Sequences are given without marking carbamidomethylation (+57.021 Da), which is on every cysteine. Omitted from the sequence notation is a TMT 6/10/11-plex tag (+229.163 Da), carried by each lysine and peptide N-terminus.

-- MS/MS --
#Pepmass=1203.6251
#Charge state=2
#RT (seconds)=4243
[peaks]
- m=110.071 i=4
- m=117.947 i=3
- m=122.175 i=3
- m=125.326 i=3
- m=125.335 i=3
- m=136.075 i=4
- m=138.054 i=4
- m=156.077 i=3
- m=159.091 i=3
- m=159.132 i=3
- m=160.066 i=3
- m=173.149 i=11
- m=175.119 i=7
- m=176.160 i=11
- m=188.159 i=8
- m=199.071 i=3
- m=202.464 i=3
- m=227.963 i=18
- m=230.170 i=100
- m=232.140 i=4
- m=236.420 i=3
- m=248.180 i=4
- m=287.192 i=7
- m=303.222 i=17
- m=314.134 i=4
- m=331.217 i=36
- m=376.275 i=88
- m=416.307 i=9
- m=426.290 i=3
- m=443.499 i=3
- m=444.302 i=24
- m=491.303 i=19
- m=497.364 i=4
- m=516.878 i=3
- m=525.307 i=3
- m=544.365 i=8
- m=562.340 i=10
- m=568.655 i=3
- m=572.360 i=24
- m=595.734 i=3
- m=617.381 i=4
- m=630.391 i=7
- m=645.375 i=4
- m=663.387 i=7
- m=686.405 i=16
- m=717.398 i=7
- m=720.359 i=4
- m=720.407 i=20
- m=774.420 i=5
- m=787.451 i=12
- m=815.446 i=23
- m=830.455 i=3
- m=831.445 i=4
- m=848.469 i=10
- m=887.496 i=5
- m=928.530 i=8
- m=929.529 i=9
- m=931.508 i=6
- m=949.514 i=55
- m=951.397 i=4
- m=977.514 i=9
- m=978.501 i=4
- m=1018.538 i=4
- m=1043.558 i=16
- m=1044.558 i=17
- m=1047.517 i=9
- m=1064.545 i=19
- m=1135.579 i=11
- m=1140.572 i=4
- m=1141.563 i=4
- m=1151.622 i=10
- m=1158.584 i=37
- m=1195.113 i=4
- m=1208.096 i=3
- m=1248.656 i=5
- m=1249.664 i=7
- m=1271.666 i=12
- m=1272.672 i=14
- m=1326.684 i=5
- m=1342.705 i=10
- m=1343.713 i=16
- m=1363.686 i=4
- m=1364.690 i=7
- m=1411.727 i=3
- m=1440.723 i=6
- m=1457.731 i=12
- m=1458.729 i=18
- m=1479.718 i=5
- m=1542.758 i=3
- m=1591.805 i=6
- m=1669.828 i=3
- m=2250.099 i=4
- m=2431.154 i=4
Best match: TLQNELDDLAN[Deamidated]TQGTADK - 0.99
Mods: deamidation on N11
Formula: C95[13C]8H170N24[15N]2O39
Bond coverage: 17 of 17
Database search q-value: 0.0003
Species: Drosophila melanogaster
Order not shown by the fragments: none
Explained peaks: 230.170 -> intact tag, 303.222 -> a(1)+, 331.217 -> b(1)+, 376.275 -> y(1)+, 416.307 -> a(2)+, 426.290 -> b(2)-H2O+, 444.302 -> b(2)+, 491.303 -> y(2)+, 544.365 -> a(3)+, 562.340 -> y(3)+, 572.360 -> b(3)+, 645.375 -> y(4)-H2O+, 663.387 -> y(4)+, 686.405 -> b(4)+, 720.407 -> y(5)+, 787.451 -> a(5)+, 815.446 -> b(5)+, 830.455 -> y(6)-H2O+, 831.445 -> y(6)-NH3+, 848.469 -> y(6)+, 928.530 -> b(6)+, 929.529 -> b(6)+ isotope, 931.508 -> y(7)-H2O+, 949.514 -> y(7)+, 1043.558 -> b(7)+, 1044.558 -> b(7)+ isotope, 1047.517 -> y(8)-NH3+, 1064.545 -> y(8)+, 1135.579 -> y(9)+, 1140.572 -> b(8)-H2O+, 1141.563 -> b(8)-NH3+, 1158.584 -> b(8)+, 1195.113 -> precursor-NH3++, 1248.656 -> y(10)+, 1271.666 -> b(9)+, 1272.672 -> b(9)+ isotope, 1342.705 -> b(10)+, 1363.686 -> y(11)+, 1364.690 -> y(11)+ isotope, 1457.731 -> b(11)+, 1458.729 -> b(11)+ isotope, 1591.805 -> y(13)+

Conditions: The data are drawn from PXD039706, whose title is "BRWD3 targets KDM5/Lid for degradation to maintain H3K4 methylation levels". In terms of species, the sample is from Drosophila melanogaster. The sample: material: embryos; time: 18-24 h after egg laying; extract: anti-HA immunoprecipitation; mixed conditions: BRWD3-HA IP and Oregon-R control IP, 3 replicates each. Digest: trypsin. The spectra come from Orbitrap Fusion, and fragmentation was by HCD.